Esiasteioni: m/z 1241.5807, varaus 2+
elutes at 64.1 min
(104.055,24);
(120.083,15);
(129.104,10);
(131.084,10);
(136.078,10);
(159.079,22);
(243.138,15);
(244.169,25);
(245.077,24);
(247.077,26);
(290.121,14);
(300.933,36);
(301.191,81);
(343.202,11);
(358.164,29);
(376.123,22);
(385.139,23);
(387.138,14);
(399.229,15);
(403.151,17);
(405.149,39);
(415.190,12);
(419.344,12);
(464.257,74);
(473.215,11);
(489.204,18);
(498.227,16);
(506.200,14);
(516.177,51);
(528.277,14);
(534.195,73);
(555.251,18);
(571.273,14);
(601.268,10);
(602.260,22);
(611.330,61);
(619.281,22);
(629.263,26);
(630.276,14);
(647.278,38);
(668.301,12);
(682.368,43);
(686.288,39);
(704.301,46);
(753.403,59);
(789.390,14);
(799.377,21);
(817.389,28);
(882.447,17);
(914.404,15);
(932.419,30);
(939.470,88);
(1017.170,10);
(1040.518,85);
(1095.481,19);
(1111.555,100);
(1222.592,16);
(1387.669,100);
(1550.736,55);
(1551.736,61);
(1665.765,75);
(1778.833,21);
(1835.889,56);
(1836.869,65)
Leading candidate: SAMDELGLDYFEATGEAAFYGPK
Reliability: high
Precursor mass error: +17.0 ppm
Bonds covered: 19 of 22
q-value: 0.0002
Protein match: Threonine--tRNA ligase (thrS, A0AAW9KAG6)
Taxon: Carnobacterium maltaromaticum
Observed mass: 2481.147 Da
Matched peaks: y2 244.169, y3 301.191, y4 464.257, y5 611.330, y6 682.368, y7 753.403, y8 882.447, y9 939.470, y10 1040.518, y11 1111.555, y13 1387.669, y14 1550.736, y15 1665.765, y17 1835.889, b2 159.079, b3 290.121, b4 405.149, b5 534.195, b6 647.278, b7 704.301, b8 817.389, b9 932.419, b10 1095.481, y1-H2O 129.104, y12-H2O 1222.592, b4-H2O 387.138, b5-H2O 516.177, b6-H2O 629.263, b7-H2O 686.288, b8-H2O 799.377, b9-H2O 914.404, a2 131.084, a5 506.200, a6 619.281, a8 789.390, EL internal 243.138, MD internal 247.077, DEL internal 358.164, MDE internal 376.123, LGLD internal 399.229, DELG internal 415.190, MDEL internal 489.204, immonium M 104.055, immonium F 120.083, immonium Y 136.078, y14 13C 1551.736

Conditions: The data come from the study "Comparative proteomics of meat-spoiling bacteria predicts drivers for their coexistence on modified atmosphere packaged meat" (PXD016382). The enzyme used for digestion was trypsin. MS/MS on Q Exactive HF-X, fragmentation by HCD.